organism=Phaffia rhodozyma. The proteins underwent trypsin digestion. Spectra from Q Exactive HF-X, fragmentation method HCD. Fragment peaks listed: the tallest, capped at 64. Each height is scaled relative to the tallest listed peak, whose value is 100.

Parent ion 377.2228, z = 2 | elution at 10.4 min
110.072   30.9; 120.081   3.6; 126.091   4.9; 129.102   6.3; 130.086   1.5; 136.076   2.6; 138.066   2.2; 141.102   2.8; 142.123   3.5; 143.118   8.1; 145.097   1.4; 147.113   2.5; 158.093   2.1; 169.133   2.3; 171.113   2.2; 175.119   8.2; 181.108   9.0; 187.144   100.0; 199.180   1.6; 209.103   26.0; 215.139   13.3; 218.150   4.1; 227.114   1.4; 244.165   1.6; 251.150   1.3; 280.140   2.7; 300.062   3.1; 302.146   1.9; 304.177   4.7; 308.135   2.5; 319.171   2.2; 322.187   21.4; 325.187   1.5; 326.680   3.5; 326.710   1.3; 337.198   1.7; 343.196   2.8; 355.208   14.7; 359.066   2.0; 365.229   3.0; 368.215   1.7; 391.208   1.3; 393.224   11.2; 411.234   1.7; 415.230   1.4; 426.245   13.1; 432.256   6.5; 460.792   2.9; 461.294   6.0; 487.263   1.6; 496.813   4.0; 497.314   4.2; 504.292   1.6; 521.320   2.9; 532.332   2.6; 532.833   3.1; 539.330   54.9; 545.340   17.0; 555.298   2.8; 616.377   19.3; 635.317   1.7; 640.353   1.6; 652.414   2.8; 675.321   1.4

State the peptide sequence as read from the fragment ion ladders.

The precursor at m/z 377.2228, charge 2+, has a neutral mass of 752.431 Da.

The y-ion series, read from the C-terminus, with a start of 19.018 (water plus a proton):
y1 175.119: +156.101 = R
y3 319.171: +144.052 = a gap that could be G + S
y4 432.256: +113.085 = L/I
y5 545.340: +113.084 = L/I
y6 616.377: +71.037 = A
MH+ exceeds the last y ion by 137.06, corresponding to H

In the b series, reading runs from the N-terminus and begins at a proton (1.007):
b2 209.103: +208.096 = a gap that could be A + H
b3 322.187: +113.084 = L/I

Together the steps give HALL[144.052 Da]R, with each open stretch written as its mass. L is written for L/I.

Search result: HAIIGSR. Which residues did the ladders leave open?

The gap of 144.052 is GS, calculated 144.053.
Peptide mass: 752.429 Da (calculated).

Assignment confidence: confident
Peak identities: immonium H (110.072) | y1-NH3+ (158.093) | y1+ (175.119) | a2+ (181.108) | b2+ (209.103) | y3-NH3+ (302.146) | b3-H2O+ (304.177) | y3+ (319.171) | b3+ (322.187) | precursor-H2O++ (368.215) | y4-NH3+ (415.230) | y4+ (432.256) | y5+ (545.340) | y6+ (616.377)